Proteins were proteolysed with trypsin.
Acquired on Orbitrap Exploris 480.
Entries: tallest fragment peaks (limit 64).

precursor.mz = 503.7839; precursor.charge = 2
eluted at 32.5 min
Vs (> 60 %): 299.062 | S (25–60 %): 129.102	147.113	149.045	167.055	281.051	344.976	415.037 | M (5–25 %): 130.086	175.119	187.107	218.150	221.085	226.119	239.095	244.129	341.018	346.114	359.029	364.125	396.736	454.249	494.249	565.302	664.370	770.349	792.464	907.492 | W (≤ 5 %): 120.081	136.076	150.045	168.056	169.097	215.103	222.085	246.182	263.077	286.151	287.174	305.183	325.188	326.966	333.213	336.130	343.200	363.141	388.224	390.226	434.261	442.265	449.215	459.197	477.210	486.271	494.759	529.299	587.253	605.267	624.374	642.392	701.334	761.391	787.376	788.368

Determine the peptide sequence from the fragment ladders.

The precursor ion (m/z 503.7839, charge 2+) has a neutral mass of 1005.553 Da.

y series, reading in from the C-terminus, initial value water plus a proton (19.018):
y1 147.113: +128.095 = K
y2 246.182: +99.069 = V
y3 333.213: +87.031 = S
y4 434.261: +101.048 = T
y5 565.302: +131.041 = M
y6 664.370: +99.068 = V
y7 792.464: +128.094 = K
y8 907.492: +115.028 = D
Gap between the last y ion and the whole peptide (MH+): 99.07 = V

Reading from the N-terminal end, the b series starts at a proton (1.007):
b2 215.103: +214.096 = possibly D + V
b3 343.200: +128.097 = K
b4 442.265: +99.065 = V
b? 761.391: +319.126 = an open gap
Final b -> MH+ less water: 227.16 = possibly K + V

Peptide: VDKVMTSVK | calculated mass: 1005.553 Da.

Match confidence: 0.99
Assigned peaks: 129.10 y1-H2O; 147.11 y1; 130.09 y1-NH3; 664.37 y6; 565.30 y5; 396.74 y7++; 454.25 y8++; 907.49 y8; 792.46 y7; 187.11 a2; 442.27 b4; 434.26 y4; 388.22 y7-NH3++; 215.10 b2; 343.20 b3; 761.39 b7; 325.19 b3-H2O; 246.18 y2; 333.21 y3